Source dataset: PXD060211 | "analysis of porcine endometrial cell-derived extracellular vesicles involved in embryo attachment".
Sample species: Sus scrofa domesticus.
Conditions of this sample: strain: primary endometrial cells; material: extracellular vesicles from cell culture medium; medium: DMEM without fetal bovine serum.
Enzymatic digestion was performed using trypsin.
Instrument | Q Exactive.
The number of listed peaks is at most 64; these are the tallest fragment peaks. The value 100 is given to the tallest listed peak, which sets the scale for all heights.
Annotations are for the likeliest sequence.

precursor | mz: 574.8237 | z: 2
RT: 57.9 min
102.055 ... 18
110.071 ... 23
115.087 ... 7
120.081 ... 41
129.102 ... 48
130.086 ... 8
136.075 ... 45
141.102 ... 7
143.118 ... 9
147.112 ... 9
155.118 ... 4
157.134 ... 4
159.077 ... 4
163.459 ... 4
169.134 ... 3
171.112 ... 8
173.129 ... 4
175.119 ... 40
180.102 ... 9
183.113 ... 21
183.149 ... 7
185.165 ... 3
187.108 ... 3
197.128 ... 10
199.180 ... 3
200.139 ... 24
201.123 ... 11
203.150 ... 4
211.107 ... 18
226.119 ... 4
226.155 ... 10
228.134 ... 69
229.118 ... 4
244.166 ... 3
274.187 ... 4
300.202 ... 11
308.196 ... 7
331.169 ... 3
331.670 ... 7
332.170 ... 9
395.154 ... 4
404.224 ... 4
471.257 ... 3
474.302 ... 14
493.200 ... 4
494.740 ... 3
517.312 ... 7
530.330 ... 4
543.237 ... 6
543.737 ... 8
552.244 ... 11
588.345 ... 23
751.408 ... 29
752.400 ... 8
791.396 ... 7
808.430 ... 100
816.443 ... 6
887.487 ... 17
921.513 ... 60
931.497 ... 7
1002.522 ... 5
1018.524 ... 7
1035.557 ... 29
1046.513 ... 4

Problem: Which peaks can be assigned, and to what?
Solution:
y1	175.12
y2	274.19
y4	474.30
y5	588.35
y6	751.41
y7	808.43
y8	921.51
y9	1035.56
b2	228.13
y7-NH3	791.40
y9-NH3	1018.52
b2-NH3	211.11
a2	200.14
int. LG-CO	143.12
int. LG	171.11
int. SL-CO	173.13
int. SL-H2O	183.11
int. SL	201.12
immonium Y	136.08

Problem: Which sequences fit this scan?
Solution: INLGYNSLVR [almost certain]